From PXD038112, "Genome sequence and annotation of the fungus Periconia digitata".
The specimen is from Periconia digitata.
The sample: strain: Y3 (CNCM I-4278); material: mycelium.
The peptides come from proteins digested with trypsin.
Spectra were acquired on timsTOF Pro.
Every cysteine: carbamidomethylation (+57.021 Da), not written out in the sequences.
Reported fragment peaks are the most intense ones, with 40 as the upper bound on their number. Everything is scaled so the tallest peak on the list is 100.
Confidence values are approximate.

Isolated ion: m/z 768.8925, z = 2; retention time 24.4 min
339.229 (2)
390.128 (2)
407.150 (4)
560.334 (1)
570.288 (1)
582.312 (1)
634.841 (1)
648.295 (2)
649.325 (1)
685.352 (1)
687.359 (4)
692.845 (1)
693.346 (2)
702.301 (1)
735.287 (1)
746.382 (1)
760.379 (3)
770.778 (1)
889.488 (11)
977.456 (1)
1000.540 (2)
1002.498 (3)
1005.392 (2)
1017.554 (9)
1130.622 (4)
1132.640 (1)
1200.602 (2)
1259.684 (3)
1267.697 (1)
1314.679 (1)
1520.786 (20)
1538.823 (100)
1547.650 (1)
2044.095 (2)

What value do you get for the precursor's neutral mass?
The neutral mass is 1535.770 Da, from (m/z − 1.00728) × 2.

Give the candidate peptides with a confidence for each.
YNELQSELDGLKK, 0.99

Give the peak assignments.
390.128 -> b3-NH3 | 407.150 -> b3 | 560.334 -> y5 | 648.295 -> b5 | 687.359 -> y12++ | 760.379 -> parent-NH3++ | 889.488 -> y8 | 977.456 -> b8 | 1000.540 -> y9-NH3 | 1017.554 -> y9 | 1130.622 -> y10 | 1259.684 -> y11

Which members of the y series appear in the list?
y5, y8, y9, y10, y11 and y12.

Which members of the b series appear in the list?
b3, b5 and b8.

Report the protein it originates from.
Nuclear segregation protein (PDIGIT_LOCUS7696, A0A9W4UHY6), residues 206 to 218.